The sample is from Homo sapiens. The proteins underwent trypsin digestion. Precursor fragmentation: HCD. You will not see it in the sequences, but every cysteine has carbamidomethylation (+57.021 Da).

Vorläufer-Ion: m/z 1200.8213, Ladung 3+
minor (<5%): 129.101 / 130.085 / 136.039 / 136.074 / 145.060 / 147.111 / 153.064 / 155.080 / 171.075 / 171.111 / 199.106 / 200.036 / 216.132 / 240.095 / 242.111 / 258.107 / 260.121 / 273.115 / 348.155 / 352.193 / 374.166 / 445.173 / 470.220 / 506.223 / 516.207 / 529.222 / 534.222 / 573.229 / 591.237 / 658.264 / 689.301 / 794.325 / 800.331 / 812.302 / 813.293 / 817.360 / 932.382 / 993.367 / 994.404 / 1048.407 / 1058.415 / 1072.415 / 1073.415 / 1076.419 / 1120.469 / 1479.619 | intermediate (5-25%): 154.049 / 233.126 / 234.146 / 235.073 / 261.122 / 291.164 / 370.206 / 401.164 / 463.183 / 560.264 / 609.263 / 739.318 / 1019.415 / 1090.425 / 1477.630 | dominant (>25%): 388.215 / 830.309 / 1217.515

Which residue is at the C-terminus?
That is lysine (K).

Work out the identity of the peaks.
* 147.11 = y(1) +K
* 234.15 = y(2) +S
* 291.16 = y(3) +G
* 388.22 = y(4) +P
* 560.26 = y(6) +GD
* 689.30 = y(7) +E
* 817.36 = y(8) +Q
* 932.38 = y(9) +D
* 1019.42 = y(10) +S
* 1120.47 = y(11) +T
* 1217.52 = y(12) +P
* 609.26 = y(12)++
* 1477.63 = y(14) +PY
* 739.32 = y(14)++
* 235.07 = b(2) +SM(ox)
* 348.16 = b(3) +L
* 463.18 = b(4) +D
* 534.22 = b(5) +A
* 591.24 = b(6) +G
* 1076.42 = b(10)
* 129.10 = y(1)-H2O
* 130.09 = y(1)-NH3
* 216.13 = y(2)-H2O
* 370.21 = y(4)-H2O
* 800.33 = y(8)-NH3
* 171.08 = b(2)-CH4SO
* 445.17 = b(4)-H2O
* 470.22 = b(5)-CH4SO
* 516.21 = b(5)-H2O
* 573.23 = b(6)-H2O
* 1058.42 = b(10)-H2O
* 506.22 = a(5)
* 145.06 = internal GS
* 155.08 = internal GP
* 171.11 = internal PT-CO
* 199.11 = internal PT
* 233.13 = internal PY-CO
* 240.10 = internal EQ-H2O
* 242.11 = internal PGS
* 258.11 = internal EQ
* 261.12 = internal PY
* 273.12 = internal SGQ
* 374.17 = internal TSGQ
* 401.16 = internal PTSD
* 529.22 = internal PTSDQ
* 658.26 = internal PTSDQE
* 136.07 = Imm-Y

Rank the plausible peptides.
SM(ox)LDAGPDSWGSDAEQSTSGQPYPTSDQEGDPGSK (prob. 99%)

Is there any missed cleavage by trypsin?
There are none.

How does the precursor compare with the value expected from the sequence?
The calculated m/z comes out at 1200.8324, for an error of -9.3 ppm.

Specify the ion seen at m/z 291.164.
The peak at m/z 291.164 belongs to y(3), i.e. the last 3 residues (GSK), charge 1+.

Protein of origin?
Ligand-dependent corepressor (LCOR, Q96JN0), residues 303 to 337.